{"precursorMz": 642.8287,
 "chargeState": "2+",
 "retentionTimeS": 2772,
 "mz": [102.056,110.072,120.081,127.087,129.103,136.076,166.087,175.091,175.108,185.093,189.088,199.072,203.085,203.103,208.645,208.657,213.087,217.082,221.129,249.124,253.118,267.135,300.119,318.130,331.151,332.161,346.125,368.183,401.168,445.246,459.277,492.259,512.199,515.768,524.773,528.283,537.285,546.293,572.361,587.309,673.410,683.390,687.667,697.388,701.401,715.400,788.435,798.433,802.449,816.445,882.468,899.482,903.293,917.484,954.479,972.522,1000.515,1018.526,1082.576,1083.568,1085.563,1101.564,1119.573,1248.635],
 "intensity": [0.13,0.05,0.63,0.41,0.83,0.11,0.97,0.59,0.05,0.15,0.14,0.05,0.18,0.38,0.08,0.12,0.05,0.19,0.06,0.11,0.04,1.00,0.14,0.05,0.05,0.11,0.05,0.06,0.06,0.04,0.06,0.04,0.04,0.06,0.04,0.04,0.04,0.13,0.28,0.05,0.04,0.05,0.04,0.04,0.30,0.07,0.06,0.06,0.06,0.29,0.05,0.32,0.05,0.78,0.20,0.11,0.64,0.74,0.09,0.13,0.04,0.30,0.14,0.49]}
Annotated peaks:
166.087  y(1)
267.135  y(2)
368.183  y(3)
954.479  y(8)
1082.576  y(9)
203.085  b(2)
459.277  b(4)
572.361  b(5)
701.401  b(6)
788.435  b(7)
917.484  b(8)
1018.526  b(9)
1119.573  b(10)
249.124  y(2)-18
683.390  b(6)-18
1000.515  b(9)-18
1101.564  b(10)-18
175.091  a(2)
673.410  a(6)
175.108  internal-TT-28
185.093  internal-TT-18
189.088  internal-ES-28
199.072  internal-ES-18
203.103  internal-TT
217.082  internal-ES
300.119  internal-SET-18
318.130  internal-SET
346.125  internal-ESE
102.056  imm. E
120.081  imm. F
Proposed peptide: AMKKIESETTF
Match probability: 0.99
Mods: none
Calculated mass: 1283.6431 Da
Error: -0.2 ppm
Intensity explained: 67%
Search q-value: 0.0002
Organism: Homo sapiens

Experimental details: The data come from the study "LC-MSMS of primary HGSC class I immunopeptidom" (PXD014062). The sample originates from Homo sapiens. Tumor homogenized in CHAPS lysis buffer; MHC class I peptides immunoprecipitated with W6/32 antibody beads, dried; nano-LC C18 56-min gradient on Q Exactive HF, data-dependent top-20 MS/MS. Recorded for this sample: material: ovarian tumor tissue; clinical group: high-grade serous ovarian carcinoma; extract: MHC class I immunoprecipitated peptides (W6/32). The spectra come from peptides that were not subjected to protease digestion. MS used: Q Exactive HF.